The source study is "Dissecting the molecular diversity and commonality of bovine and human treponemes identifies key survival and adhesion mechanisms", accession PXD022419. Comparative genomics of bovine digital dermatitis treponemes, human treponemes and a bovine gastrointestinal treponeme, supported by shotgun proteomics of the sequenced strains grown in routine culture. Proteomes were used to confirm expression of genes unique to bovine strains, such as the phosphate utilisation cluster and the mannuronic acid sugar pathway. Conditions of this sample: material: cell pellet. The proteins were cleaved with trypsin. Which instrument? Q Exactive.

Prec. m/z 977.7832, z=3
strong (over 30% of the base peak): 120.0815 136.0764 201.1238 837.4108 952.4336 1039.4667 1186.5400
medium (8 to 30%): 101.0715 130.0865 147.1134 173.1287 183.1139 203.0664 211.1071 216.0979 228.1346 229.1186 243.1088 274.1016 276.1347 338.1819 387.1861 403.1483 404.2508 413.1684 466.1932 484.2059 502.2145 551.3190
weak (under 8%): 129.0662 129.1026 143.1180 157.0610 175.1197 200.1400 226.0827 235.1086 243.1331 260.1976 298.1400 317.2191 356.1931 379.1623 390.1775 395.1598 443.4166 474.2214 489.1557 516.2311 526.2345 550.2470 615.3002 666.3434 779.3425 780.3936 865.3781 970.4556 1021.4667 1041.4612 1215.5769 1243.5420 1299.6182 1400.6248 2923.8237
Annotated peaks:
  147.1134 y1
  260.1976 y2
  317.2191 y3
  404.2508 y4
  551.3190 y5
  666.3434 y6
  780.3936 y7
  837.4108 y8
  1039.4667 y10
  1186.5400 y11
  1299.6182 y12
  1215.5769 y21++
  229.1186 b2
  502.2145 b5
  615.3002 b6
  952.4336 b9
  1243.5420 b11
  129.1026 y1-H2O
  130.0865 y1-NH3
  1021.4667 y10-H2O
  211.1071 b2-H2O
  298.1400 b3-H2O
  413.1684 b4-H2O
  484.2059 b5-H2O
  201.1238 a2
  474.2214 a5
  200.1400 int NL-CO
  203.0664 int SD
  216.0979 int SQ
  228.1346 int NL
  235.1086 int FS
  243.1088 int QN
  274.1016 int SDA
  276.1347 int FQ
  356.1931 int QNL
  379.1623 int SQY
  387.1861 int SDAI
  390.1775 int FQN
  466.1932 int YSSQ
  101.0715 immonium Q
  120.0815 immonium F
  136.0764 immonium Y
Assignment: EVSDAIYSSQYFQNLFSN(deam)GNDFSGLK, probability 0.99
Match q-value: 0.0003